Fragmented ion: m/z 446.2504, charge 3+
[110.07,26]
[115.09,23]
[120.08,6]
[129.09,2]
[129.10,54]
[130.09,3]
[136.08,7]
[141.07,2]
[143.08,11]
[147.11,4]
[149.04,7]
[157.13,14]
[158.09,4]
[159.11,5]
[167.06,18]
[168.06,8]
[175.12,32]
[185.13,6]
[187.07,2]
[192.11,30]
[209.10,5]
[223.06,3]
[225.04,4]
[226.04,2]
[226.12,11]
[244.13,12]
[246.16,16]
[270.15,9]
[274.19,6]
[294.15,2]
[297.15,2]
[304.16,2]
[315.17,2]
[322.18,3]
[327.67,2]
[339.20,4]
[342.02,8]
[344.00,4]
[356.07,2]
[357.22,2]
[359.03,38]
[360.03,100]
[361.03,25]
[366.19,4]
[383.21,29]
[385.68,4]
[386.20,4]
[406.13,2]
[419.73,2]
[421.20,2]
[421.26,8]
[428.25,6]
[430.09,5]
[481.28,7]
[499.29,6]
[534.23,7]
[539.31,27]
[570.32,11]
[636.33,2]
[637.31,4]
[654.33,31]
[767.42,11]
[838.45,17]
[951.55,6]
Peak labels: y_1 +R = 175.12; y_2 +A = 246.16; y_3 +H = 383.21; y_3 2+ = 192.11; y_5 +GV = 539.31; y_5 2+ = 270.15; y_6 +D = 654.33; y_6 2+ = 327.67; y_7 +I = 767.42; y_8 +A = 838.45; y_8 2+ = 419.73; b_2 +AA = 143.08; b_4 +DK = 386.20; b_5 +L = 499.29; b_6 +A = 570.32; y_1-NH3 = 158.09; y_3-NH3 = 366.19; y_6-H2O = 636.33; y_6-NH3 = 637.31; b_5-H2O = 481.28; a_2 = 115.09; int. LA-CO = 157.13; int. LA = 185.13; int. AD = 187.07; int. HA = 209.10; int. DK = 244.13; int. GVH = 294.15; int. ADK = 315.17; int. DKL = 357.22; int. ADKL = 428.25; imm. H = 110.07
ID: AADKLAIDGVHAR
Confidence: almost certain
Mods: none | Calculated mass: 1335.7259 Da | Share of listed intensity explained: 49% | Bonds covered: 9 of 12 | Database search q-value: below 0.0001 | Measured neutral mass: 1335.729 Da

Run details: In terms of species, the sample is from Dreissena polymorpha. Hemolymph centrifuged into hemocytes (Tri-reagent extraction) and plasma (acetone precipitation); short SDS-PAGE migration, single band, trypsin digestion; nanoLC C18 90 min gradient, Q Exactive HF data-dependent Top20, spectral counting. Peptides were produced with trypsin as the protease. The instrument in this experiment was Q Exactive HF.